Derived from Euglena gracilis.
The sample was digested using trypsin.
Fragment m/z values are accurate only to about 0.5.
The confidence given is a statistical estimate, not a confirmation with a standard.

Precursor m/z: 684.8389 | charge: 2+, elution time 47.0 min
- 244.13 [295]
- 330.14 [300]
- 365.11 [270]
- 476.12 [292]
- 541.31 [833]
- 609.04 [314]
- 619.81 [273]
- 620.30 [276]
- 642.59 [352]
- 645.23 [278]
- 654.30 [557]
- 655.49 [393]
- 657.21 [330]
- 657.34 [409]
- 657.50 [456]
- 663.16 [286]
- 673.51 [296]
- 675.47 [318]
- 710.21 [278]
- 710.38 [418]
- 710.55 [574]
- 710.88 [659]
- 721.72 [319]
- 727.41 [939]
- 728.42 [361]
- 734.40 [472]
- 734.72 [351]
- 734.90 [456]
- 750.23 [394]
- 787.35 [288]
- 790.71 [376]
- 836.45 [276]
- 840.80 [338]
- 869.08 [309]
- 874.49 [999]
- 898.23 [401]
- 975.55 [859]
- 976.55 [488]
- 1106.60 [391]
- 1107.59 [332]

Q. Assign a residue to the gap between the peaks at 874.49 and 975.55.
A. Measured gap 101.06 versus residue mass 101.05: a match to threonine (T).

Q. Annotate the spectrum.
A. {"244.13": "y2 +PK", "541.31": "y5 +IPS", "727.41": "y7 +SV", "874.49": "y8 +F", "975.55": "y9 +T", "1106.60": "y10 +M", "619.81": "y11++ +M", "728.42": "y7 isotope", "976.55": "y9 isotope", "1107.59": "y10 isotope"}

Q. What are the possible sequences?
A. MMMTFSVIPSPK
Estimated confidence: 0.99
Close rivals: none in contention